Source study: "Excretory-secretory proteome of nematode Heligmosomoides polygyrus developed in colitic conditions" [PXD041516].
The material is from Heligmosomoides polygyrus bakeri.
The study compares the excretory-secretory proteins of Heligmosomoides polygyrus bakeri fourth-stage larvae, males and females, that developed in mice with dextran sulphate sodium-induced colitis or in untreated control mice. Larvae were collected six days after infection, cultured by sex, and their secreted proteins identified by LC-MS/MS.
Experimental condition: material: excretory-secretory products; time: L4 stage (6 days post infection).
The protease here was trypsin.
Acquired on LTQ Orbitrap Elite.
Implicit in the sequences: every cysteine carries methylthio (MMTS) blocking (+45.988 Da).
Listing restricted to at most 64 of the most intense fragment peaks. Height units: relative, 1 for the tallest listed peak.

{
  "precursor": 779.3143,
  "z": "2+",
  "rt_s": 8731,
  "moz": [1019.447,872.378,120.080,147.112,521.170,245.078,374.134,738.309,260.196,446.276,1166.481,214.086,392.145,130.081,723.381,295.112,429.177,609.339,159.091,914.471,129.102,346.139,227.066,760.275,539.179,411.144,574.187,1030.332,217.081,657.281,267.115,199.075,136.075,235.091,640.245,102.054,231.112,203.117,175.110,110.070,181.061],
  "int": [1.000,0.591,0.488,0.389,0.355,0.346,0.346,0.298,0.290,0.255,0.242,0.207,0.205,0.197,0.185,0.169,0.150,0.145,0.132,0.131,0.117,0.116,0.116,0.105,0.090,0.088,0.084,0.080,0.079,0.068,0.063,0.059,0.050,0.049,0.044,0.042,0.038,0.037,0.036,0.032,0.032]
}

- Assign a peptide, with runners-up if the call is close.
  EDFM(+15.99)FCNYWIK (almost certain)

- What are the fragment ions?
  102.054 (a1), 120.080 (Imm-F), 129.102 (y1-H2O), 136.075 (Imm-Y), 147.112 (y1), 159.091 (Imm-W), 217.081 (a2), 227.066 (b2-H2O), 245.078 (b2), 260.196 (y2), 267.115 (internal-FM(+15.99)-CO), 295.112 (internal-FM(+15.99)), 374.134 (b3-H2O), 392.145 (b3), 446.276 (y3), 521.170 (b4-H2O), 539.179 (b4), 609.339 (y4), 657.281 (y9++), 723.381 (y5), 872.378 (y6), 1019.447 (y7), 1166.481 (y8)